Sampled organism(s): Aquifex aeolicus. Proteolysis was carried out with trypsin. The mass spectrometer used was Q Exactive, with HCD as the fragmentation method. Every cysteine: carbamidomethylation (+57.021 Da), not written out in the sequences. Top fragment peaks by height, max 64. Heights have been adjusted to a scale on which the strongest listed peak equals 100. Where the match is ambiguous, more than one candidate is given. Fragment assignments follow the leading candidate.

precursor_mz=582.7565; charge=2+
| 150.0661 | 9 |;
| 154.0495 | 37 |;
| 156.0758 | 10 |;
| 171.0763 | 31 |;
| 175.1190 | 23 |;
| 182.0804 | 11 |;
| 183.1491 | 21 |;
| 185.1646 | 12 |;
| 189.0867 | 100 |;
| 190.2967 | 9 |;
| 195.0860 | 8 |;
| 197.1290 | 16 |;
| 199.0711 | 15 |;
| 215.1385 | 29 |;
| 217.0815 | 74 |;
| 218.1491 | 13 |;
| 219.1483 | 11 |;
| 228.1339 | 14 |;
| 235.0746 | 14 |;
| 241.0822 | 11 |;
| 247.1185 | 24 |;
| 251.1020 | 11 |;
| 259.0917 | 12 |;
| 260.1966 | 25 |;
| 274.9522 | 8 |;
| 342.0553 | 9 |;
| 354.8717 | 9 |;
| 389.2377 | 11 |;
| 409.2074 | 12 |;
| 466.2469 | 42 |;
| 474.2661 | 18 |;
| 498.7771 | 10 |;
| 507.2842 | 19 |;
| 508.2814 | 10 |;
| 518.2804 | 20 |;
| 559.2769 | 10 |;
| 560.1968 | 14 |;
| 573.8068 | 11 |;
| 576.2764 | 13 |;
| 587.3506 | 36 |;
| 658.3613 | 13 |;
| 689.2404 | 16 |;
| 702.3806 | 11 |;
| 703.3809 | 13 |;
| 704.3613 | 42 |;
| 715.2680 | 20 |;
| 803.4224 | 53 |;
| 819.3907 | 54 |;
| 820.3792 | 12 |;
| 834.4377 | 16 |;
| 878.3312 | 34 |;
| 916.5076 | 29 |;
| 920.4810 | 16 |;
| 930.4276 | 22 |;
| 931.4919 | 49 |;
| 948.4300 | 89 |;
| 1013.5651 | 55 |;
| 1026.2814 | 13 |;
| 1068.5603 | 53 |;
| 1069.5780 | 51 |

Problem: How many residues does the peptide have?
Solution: Its length is 9 residues.

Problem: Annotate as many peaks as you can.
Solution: 189.09 a2; 199.07 b2-H2O; 217.08 b2; 260.20 y2; 389.24 y3; 518.28 y4; 560.20 internal-EEDW; 704.36 y5; 819.39 y6; 930.43 y7-H2O; 948.43 y7

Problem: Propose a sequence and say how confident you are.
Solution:
#1 SEEDWEEIK 99%

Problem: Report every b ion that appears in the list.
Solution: b2.

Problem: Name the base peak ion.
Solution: m/z 189.0867 = a2; the first 2 residues (SE), charge 1+, minus CO.